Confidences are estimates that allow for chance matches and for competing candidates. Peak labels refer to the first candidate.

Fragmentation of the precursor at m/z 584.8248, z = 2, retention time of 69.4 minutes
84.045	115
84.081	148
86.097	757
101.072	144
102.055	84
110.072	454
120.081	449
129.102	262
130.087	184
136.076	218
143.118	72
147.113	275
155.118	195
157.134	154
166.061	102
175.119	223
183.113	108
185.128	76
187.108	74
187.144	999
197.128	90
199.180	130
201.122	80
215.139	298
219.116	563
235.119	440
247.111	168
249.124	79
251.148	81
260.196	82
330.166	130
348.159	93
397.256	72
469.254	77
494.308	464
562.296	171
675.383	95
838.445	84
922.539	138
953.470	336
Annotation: y1 +K (147.113); y2 +I (260.196); y3 +H (397.256); y4 +P (494.308); y8 (922.539); b2 +M(ox)V (247.111); b3 +T (348.159); y1-H2O (129.102); y1-NH3 (130.087); b2-CH4SO (183.113); a2 (219.116); K-NH3 immonium (84.081); L/I immonium (86.097); H immonium (110.072)
Best candidate: M(ox)VTIVDPHIK
Confidence: high
Molecular formula: C52H89N13O15S; Theoretical neutral mass: 1167.6322 Da; Precursor error: +2.5 ppm; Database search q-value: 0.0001; From protein: Glucosidase II subunit alpha (aagr-3, Q20239); Neutral mass: 1167.635 Da; Residues whose order the peaks leave open: M1-V2, I4-D6

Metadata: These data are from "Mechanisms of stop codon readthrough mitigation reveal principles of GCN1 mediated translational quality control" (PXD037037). Organisms in this study: Caenorhabditis elegans and Homo sapiens. The protease used was trypsin. MS instrument: Q Exactive HF | fragmentation: HCD.